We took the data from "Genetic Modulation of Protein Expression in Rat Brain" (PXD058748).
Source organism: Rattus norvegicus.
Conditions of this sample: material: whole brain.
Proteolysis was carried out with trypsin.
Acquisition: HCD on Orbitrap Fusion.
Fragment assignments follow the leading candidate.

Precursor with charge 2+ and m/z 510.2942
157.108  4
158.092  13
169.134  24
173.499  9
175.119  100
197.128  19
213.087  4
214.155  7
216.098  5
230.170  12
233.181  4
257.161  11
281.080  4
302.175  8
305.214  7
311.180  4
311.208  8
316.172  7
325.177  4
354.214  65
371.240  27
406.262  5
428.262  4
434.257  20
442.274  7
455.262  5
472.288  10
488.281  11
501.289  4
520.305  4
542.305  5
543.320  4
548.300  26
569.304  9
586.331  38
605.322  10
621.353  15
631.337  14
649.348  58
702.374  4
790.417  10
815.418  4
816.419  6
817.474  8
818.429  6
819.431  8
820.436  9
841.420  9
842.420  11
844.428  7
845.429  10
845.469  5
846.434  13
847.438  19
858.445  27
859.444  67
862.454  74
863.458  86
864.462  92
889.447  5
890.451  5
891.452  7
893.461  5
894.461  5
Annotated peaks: 175.119 = y1 | 354.214 = y3-NH3 | 649.348 = b4 | 586.331 = y6 | 371.240 = y3 | 434.257 = b1 | 621.353 = a4 | 631.337 = b4-H2O | 158.092 = y1-NH3 | 257.161 = y2-NH3 | 569.304 = y6-NH3 | 817.474 = a6 | 442.274 = y4 | 305.214 = tag ion | 216.098 = internal GSA | 845.469 = b6 | 406.262 = a1 | 501.289 = parent-H2O++ | 157.108 = y1-H2O
Top candidate: [TMTpro]-EGSAPVR (70%)
Measured neutral mass: 1018.574 Da